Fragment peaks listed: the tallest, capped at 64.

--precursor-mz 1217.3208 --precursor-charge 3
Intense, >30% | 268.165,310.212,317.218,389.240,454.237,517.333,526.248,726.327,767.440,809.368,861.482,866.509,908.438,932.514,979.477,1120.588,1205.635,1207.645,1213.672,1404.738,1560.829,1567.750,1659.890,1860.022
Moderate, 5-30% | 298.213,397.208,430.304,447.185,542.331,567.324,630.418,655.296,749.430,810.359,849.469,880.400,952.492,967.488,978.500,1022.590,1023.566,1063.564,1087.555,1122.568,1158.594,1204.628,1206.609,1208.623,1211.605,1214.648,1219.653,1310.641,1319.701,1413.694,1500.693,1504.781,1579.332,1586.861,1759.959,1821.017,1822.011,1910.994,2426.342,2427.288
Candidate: LIAPVAEEEATVPNNKITVVGVGQVGMAC[Carbamidomethyl]AISILGK as its M+1 isotope
Confidence: 0.75
Lower-ranked matches: LIAPVAEEEATVPNN[Deamidated]KITVVGVGQVGMAC[Carbamidomethyl]AISILGK (0.05); LIAPVAEEEATVPN[Deamidated]NKITVVGVGQVGMAC[Carbamidomethyl]AISILGK (0.05)
Precursor neutral mass: 3648.941 Da (M+1 peak)
Peak annotations for the leading candidate:
- 317.218: y3
- 430.304: y4
- 517.333: y5
- 630.418: y6
- 861.482: y8
- 932.514: y9
- 1063.564: y10
- 1120.588: y11
- 1219.653: y12
- 1404.738: y14
- 1560.829: y16
- 1659.890: y17
- 1860.022: y19
- 2426.342: y24
- 1213.672: y24^2+
- 298.213: b3
- 952.492: b9
- 1759.959: y35-NH3^2+
- 1205.635: b12-H2O
- 268.165: internal-APV
- 397.208: internal-PVAE
- 526.248: internal-PVAEE
- 567.324: internal-PNNKI
- 655.296: internal-PVAEEE

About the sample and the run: The sample originates from Homo sapiens. Sample details: clinical group: rheumatoid arthritis; material: CD14+ monocytes; method: LC-MS/MS Q Exactive. The protease here was trypsin. Precursor fragmentation: HCD.